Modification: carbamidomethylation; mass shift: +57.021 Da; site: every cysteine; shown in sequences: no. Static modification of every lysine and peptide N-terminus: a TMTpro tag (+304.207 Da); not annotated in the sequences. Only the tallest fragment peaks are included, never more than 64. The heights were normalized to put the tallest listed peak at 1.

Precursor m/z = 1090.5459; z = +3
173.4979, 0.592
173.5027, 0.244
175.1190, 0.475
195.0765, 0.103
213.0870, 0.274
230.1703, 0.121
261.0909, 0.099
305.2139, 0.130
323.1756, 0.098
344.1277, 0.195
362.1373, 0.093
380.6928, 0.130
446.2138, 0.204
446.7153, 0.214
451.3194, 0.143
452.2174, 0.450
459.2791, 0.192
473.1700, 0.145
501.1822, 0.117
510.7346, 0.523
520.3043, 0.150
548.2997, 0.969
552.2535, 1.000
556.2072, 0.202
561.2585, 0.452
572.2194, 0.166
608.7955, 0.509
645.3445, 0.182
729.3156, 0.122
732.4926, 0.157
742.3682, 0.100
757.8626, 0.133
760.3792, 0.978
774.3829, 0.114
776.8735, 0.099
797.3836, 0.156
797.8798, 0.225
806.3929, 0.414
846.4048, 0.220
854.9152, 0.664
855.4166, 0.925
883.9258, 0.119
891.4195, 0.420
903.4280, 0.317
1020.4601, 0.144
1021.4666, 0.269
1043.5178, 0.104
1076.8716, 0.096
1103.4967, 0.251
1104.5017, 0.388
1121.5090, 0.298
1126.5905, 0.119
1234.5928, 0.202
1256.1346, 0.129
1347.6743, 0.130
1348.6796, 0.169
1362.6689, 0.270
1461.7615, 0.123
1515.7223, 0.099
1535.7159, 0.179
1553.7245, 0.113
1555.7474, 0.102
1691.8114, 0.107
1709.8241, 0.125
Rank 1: GGEPDMETLILTPPPGTAGLDEEGEAGRR
Assignment confidence: 99%
Next best: none
Mods: only the fixed ones | Chemical formula: C132[13C]7H226N36[15N]2O50S | Theoretical neutral mass: 3268.6206 Da | Mass error: -1.5 ppm | Species: Rattus norvegicus
Peak labels:
173.4979, 0.592 <none>
173.5027, 0.244 <none>
175.1190, 0.475 <y1>
195.0765, 0.103 <none>
213.0870, 0.274 <internal PD>
230.1703, 0.121 <none>
261.0909, 0.099 <internal ME>
305.2139, 0.130 <intact tag>
323.1756, 0.098 <y6++>
344.1277, 0.195 <internal PDM>
362.1373, 0.093 <internal MET>
380.6928, 0.130 <none>
446.2138, 0.204 <none>
446.7153, 0.214 <none>
451.3194, 0.143 <none>
452.2174, 0.450 <y8++>
459.2791, 0.192 <y4>
473.1700, 0.145 <internal EPDM>
501.1822, 0.117 <none>
510.7346, 0.523 <none>
520.3043, 0.150 <a3>
548.2997, 0.969 <b3>
552.2535, 1.000 <none>
556.2072, 0.202 <none>
561.2585, 0.452 <none>
572.2194, 0.166 <none>
608.7955, 0.509 <none>
645.3445, 0.182 <none>
729.3156, 0.122 <none>
732.4926, 0.157 <none>
742.3682, 0.100 <b5-H2O>
757.8626, 0.133 <y15++>
760.3792, 0.978 <b5>
774.3829, 0.114 <y7>
776.8735, 0.099 <none>
797.3836, 0.156 <y16-H2O++>
797.8798, 0.225 <y16-NH3++>
806.3929, 0.414 <y16++>
846.4048, 0.220 <y17-NH3++>
854.9152, 0.664 <y17++>
855.4166, 0.925 <y17++ isotope>
883.9258, 0.119 <none>
891.4195, 0.420 <b6>
903.4280, 0.317 <y8>
1020.4601, 0.144 <b7>
1021.4666, 0.269 <none>
1043.5178, 0.104 <none>
1076.8716, 0.096 <none>
1103.4967, 0.251 <b8-H2O>
1104.5017, 0.388 <none>
1121.5090, 0.298 <b8>
1126.5905, 0.119 <none>
1234.5928, 0.202 <b9>
1256.1346, 0.129 <none>
1347.6743, 0.130 <b10>
1348.6796, 0.169 <b10 isotope>
1362.6689, 0.270 <none>
1461.7615, 0.123 <none>
1515.7223, 0.099 <none>
1535.7159, 0.179 <none>
1553.7245, 0.113 <none>
1555.7474, 0.102 <none>
1691.8114, 0.107 <y17-NH3>
1709.8241, 0.125 <none>

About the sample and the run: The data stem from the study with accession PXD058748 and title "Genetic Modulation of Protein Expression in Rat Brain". The material is from Rattus norvegicus. The sample: material: whole brain. Digest: trypsin. How were the spectra acquired? On Orbitrap Fusion, using HCD.